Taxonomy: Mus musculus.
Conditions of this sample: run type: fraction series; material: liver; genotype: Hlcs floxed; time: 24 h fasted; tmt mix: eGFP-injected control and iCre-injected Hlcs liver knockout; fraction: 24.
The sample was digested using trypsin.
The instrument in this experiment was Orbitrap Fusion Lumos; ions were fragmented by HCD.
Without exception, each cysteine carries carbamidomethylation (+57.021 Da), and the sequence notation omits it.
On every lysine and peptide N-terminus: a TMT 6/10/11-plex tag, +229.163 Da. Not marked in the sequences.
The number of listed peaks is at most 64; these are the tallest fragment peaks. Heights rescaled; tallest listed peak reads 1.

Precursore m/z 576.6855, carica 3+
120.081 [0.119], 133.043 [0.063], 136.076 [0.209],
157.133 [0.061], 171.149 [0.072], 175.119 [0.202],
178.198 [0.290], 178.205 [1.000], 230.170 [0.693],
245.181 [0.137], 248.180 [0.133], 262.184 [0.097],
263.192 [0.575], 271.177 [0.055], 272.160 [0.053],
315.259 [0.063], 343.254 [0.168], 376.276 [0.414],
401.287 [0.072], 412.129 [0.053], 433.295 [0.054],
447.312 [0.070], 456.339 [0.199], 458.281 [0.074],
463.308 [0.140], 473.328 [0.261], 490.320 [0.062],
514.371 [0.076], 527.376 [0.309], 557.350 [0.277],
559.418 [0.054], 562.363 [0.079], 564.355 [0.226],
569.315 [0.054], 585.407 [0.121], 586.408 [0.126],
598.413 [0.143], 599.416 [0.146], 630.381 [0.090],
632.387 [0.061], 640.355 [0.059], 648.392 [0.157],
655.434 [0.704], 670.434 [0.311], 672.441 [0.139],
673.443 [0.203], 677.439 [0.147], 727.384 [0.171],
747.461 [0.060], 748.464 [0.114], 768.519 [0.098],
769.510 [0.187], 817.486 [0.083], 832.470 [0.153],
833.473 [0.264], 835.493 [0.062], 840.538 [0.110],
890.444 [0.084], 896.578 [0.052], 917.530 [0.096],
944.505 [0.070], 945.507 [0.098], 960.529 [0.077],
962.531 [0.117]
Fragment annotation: 175.119 is y1+, 401.287 is y3+, 514.371 is y4+, 585.407 is y5+, 672.441 is y6+, 832.470 is y7+, 960.529 is y8+, 343.254 is b1+, 456.339 is b2+, 527.376 is b3+, 598.413 is b4+, 655.434 is b5+, 768.519 is b6+, 896.578 is b7+, 271.177 is y2-NH3+, 315.259 is a1+, 272.160 is int(SAL), 133.043 is imm C(cam), 230.170 is whole tag
Likeliest peptide: LLAAGLQCSALLLR (confident)
Theoretical neutral mass: 1727.0331 Da
Mass error: +0.9 ppm
Cleavages seen: 12 of 13
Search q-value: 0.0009
From protein: Cysteine sulfinic acid decarboxylase (Csad, Q9DBE0)
Observed mass: 1727.035 Da